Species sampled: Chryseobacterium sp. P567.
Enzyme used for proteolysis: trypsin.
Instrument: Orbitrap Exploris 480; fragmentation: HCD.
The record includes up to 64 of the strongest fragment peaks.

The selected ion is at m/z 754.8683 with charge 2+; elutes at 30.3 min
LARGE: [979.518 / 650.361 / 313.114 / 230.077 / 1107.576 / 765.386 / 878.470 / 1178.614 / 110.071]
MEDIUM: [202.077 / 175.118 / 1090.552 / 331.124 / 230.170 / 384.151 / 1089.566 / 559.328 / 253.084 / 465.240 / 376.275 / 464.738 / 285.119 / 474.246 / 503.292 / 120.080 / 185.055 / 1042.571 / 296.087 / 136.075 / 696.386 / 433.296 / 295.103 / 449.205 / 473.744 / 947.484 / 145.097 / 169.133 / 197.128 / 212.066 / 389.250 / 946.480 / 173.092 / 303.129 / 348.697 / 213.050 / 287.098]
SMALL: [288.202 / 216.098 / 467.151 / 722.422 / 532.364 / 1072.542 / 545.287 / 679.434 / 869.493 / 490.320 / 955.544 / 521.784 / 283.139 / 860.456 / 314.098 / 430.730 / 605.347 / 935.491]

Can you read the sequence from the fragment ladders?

The neutral mass of the precursor (m/z 754.8683, 2+) is 1507.722 Da.

The y series is read from the C-terminus and starts from water plus a proton (19.018):
y1 175.118: +156.100 = R
y2 288.202: +113.084 = L/I
y3 389.250: +101.048 = T
y4 503.292: +114.042 = N
y5 650.361: +147.069 = F
y6 765.386: +115.025 = D
y7 878.470: +113.084 = L/I
y8 979.518: +101.048 = T
y9 1107.576: +128.058 = Q
y10 1178.614: +71.038 = A
From the last y ion to the whole peptide (MH+): 330.12 = a gap of unknown composition

Here is the b series, read from the N-terminus and starting from a proton (1.007):
b2 230.077: +229.070 = a gap consistent with D + N
b3 331.124: +101.047 = T

That gives {229.070}TAQTLDFNTLR; these steps do not settle the rest. Leu and Ile weigh the same, so both are written L.

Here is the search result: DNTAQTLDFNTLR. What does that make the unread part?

229.070 = DN (calculated 229.070)
The peptide's calculated mass is 1507.727 Da.

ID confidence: 99%
Marked peaks:
  979.52 y8
  650.36 y5
  313.11 b3-18
  230.08 b2
  1107.58 y9
  765.39 y6
  878.47 y7
  1178.61 y10
  175.12 y1
  1090.55 y9-17
  331.12 b3
  384.15 b4-18
  1089.57 y9-18
  503.29 y4
  120.08 immonium F
  145.10 internal TA-28
  212.07 b2-18
  389.25 y3
  173.09 internal TA
  303.13 a3
  213.05 b2-17
  288.20 y2
  216.10 internal NT
  545.29 y9-18^2+
  860.46 y7-18
  314.10 b3-17
  430.73 y7-18^2+